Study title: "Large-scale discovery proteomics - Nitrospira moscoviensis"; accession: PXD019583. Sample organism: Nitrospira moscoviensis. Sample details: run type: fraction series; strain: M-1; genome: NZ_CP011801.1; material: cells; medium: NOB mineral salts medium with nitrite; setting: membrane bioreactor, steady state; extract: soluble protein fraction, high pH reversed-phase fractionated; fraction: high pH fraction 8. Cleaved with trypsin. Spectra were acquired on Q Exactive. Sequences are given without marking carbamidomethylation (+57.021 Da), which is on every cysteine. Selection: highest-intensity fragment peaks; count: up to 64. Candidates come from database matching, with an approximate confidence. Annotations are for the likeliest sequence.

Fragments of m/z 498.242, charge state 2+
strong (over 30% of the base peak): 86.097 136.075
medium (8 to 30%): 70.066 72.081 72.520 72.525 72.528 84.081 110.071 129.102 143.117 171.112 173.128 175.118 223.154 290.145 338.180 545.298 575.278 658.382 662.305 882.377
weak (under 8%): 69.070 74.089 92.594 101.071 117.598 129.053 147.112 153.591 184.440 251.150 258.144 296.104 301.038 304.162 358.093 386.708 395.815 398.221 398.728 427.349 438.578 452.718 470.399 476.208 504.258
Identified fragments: y1 = 175.118, y2 = 290.145, y4 = 476.208, y5 = 575.278, y6 = 662.305, b2 = 171.112, a2 = 143.117, SVA internal = 258.144, V immonium = 72.081, L/I immonium = 86.097, Y immonium = 136.075
Sequence: IGYSVADDR
Assignment confidence: secure, 99%
PTMs: none | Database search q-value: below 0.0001 | Protein's organism: Nitrospira moscoviensis